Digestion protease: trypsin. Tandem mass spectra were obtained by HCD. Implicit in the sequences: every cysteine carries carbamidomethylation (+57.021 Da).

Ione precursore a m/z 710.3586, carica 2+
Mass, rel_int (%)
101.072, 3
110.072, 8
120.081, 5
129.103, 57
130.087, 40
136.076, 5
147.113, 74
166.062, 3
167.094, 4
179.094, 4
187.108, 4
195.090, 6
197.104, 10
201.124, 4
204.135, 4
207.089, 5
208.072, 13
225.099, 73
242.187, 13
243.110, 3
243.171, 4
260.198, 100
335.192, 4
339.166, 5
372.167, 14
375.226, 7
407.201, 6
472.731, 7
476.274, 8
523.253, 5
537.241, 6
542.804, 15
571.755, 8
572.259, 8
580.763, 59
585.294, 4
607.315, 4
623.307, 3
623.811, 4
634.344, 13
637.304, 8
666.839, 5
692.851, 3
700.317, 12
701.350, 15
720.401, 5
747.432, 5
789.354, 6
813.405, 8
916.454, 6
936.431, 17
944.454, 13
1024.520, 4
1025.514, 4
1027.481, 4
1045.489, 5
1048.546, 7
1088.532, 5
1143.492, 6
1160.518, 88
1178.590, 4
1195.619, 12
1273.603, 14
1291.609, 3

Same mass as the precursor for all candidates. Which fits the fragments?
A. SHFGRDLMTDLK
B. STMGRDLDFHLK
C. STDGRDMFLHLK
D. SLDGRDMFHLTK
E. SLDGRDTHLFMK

Result: A, SHFGRDLMTDLK.

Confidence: very strong
Identified fragments:
110.072	Imm-H
120.081	Imm-F
129.103	y1-H2O
130.087	y1-NH3
147.113	y1
197.104	a2
207.089	b2-H2O
225.099	b2
242.187	y2-H2O
243.171	y2-NH3
260.198	y2
372.167	b3
375.226	y3
407.201	b7(2+)
472.731	b8(2+)
476.274	y4
523.253	b9(2+)
571.755	b10-H2O(2+)
572.259	b10-NH3(2+)
580.763	b10(2+)
585.294	b5
607.315	y5
637.304	b11(2+)
666.839	y11(2+)
700.317	b6
701.350	parent-H2O(2+)
720.401	y6
813.405	b7
916.454	a8
944.454	b8
1027.481	b9-H2O
1045.489	b9
1048.546	y9
1143.492	b10-NH3
1160.518	b10
1178.590	y10-NH3
1195.619	y10
1273.603	b11